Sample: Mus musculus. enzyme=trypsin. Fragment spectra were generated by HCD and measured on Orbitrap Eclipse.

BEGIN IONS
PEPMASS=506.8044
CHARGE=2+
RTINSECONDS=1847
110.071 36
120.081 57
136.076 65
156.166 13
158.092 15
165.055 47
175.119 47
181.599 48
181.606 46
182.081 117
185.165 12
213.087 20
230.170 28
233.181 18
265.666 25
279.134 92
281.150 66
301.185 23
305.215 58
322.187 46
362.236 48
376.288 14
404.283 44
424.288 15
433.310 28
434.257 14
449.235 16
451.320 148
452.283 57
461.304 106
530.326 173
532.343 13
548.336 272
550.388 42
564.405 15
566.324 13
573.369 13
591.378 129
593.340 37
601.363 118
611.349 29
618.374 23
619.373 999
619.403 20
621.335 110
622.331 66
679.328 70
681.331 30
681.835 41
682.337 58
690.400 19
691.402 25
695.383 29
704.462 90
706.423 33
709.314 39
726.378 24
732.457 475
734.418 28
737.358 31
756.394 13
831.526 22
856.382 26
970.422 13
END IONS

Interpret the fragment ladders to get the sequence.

Precursor at m/z 506.8044 and 2+, hence neutral mass 1011.594 Da.

b ions in order from the N-terminus, measured from a proton (1.007):
b1 362.236: +361.229 = G with the terminal +304.21
b2 461.304: +99.068 = V
b3 548.336: +87.032 = S
b4 619.373: +71.037 = A
b5 732.457: +113.084 = L/I
b6 831.526: +99.069 = V
Mass difference, last b ion to MH+ minus H2O: 163.06 = Y

The peptide [TMTpro]-GVSAIVY is the match, with a theoretical mass of 1011.593 Da. Telling L from I takes more than these masses.

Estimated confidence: almost certain, 99%
Ion assignments:
b4: 619.373
b5: 732.457
b3: 548.336
b3-18: 530.326
a4: 591.378
b4-18: 601.363
y1: 182.081
b2: 461.304
a5: 704.462
y2: 281.150
Imm-Y: 136.076
tag ion: 305.215
b1: 362.236
a2: 433.310
b6: 831.526